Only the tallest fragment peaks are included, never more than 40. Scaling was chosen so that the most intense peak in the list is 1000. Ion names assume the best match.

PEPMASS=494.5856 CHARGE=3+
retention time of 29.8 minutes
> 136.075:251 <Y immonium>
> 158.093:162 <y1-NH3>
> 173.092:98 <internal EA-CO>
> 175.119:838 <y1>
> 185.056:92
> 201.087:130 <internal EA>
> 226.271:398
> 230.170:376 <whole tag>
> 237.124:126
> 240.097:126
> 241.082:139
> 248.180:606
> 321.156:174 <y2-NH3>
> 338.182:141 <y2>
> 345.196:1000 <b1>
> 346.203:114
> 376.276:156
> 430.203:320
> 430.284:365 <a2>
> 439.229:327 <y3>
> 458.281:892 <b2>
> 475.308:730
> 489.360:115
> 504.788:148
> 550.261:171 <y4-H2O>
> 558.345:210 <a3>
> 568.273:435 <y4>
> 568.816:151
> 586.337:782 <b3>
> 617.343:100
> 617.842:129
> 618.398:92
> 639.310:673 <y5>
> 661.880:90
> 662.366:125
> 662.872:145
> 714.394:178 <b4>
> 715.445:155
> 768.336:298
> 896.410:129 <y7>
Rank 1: [TMT6plex]-DLQQEAETYR [99%]
Modifications: a TMT 6/10/11-plex tag on the N-terminus; Formula: C60[13C]4H101N16[15N]O23; Explained intensity: 63%; Bonds covered: 9 of 9; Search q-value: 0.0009; Neutral mass: 1480.735 Da; Residues whose order the peaks leave open: none

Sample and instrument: Sample origin: Homo sapiens. Experimental condition: strain: SaOS-2; material: osteosarcoma cells; tmt mix: MST4 overexpression and empty vector control, three replicates each. The digestion used trypsin. Instrument and fragmentation method: Orbitrap Fusion, HCD.